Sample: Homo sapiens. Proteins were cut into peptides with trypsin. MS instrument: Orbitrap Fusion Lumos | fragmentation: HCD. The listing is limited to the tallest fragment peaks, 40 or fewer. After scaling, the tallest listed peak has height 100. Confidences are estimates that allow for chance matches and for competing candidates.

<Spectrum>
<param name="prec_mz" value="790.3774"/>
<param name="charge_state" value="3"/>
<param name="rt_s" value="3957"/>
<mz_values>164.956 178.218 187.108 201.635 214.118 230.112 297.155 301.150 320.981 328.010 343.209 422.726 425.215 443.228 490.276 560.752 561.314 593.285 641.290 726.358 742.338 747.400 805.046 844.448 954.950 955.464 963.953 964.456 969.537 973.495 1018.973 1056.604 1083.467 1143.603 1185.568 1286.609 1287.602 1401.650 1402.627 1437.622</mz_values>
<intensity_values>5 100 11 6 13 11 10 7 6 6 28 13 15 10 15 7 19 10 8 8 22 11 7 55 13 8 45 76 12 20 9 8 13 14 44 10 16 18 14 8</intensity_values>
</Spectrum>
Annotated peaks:
y3 +PAR 343.209
y4 +F 490.276
y5 +A 561.314
y6 +W 747.400
y7 +P 844.448
y7²⁺ 422.726
y8 +E 973.495
y10 +PD 1185.568
y10²⁺ 593.285
y11 +T 1286.609
y12 +D 1401.650
y16²⁺ 963.953
b3 +AAA 214.118
b5 +TQ 443.228
y8-H2O 955.464
y16-H2O²⁺ 954.950
y17-H2O²⁺ 1018.973
b4-H2O 297.155
b5-H2O 425.215
int(TQ) 230.112
int(ATQ) 301.150
int(PDAK[+114.0429]D) 641.290
int(PDAK[+114.0429]DT) 742.338
y16²⁺ isotope 964.456
y11 isotope 1287.602
Hits: {"AAATQPDAK[+114.0429]DTPDEPWAFPAR": "confident"}
Modifications: a diglycine remnant of ubiquitin on K9
Elemental formula: C104H153N29O35
Calculated mass: 2368.1084 Da
Explained intensity: 69%
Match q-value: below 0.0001